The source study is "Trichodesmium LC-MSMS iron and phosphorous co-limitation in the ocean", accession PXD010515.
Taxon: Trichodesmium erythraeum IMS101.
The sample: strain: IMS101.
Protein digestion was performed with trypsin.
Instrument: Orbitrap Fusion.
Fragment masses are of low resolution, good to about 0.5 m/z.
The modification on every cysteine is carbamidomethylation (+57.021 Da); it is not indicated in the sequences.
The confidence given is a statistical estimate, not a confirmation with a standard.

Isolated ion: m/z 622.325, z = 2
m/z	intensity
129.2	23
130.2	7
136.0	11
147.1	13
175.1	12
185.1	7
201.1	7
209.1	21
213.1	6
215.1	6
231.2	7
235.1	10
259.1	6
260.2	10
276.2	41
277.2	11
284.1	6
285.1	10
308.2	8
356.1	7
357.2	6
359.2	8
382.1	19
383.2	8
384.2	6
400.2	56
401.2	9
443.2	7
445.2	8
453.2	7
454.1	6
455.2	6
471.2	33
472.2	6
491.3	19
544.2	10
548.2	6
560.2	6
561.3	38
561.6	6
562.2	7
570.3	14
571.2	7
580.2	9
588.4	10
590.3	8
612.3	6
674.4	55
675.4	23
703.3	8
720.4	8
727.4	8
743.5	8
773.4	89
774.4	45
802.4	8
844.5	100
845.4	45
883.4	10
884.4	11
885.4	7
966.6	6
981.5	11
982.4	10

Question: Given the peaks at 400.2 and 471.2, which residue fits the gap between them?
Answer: That is a gap of 71.0, so it matches alanine (A) (residue mass 71.0).

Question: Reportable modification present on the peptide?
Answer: None.

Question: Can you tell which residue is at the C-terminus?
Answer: Arginine, written R.

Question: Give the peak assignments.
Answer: 175.1 = y1 +R, 276.2 = y2 +T, 561.3 = y5 +GVE, 674.4 = y6 +I, 773.4 = y7 +V, 844.5 = y8 +A, 981.5 = y9 +H, 491.3 = y9²⁺, 400.2 = b3 +DFH, 471.2 = b4 +A, 570.3 = b5 +V, 259.1 = y2-NH3, 544.2 = y5-NH3, 382.1 = b3-H2O, 453.2 = b4-H2O, 235.1 = a2, 443.2 = a4, 401.2 = b3 isotope, 472.2 = b4 isotope, 675.4 = y6 isotope, 774.4 = y7 isotope, 845.4 = y8 isotope

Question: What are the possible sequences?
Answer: {"DFHAVIGVETR": "99%"}

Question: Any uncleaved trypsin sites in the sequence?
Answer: None were missed.